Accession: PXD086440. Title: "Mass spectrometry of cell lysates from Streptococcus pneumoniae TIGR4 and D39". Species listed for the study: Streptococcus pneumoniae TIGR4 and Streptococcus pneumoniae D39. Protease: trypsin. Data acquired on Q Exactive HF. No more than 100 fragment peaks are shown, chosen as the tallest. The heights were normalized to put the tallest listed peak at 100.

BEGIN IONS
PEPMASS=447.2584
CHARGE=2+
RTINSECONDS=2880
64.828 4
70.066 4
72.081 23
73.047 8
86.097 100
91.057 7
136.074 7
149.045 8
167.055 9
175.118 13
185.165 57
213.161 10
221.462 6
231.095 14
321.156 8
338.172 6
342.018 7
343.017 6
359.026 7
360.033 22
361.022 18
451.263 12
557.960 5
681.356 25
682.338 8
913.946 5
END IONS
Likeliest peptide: IVTEIYR [0.80]; else another sequence or form [0.20]
Neutral mass: 892.502 Da
Fragment assignments: 72.08 (imm(V)); 86.10 (imm(L/I)); 136.07 (imm(Y)); 175.12 (y1); 185.17 (a2); 213.16 (b2); 231.10 (int. TE); 321.16 (y2-NH3); 451.26 (y3); 681.36 (y5)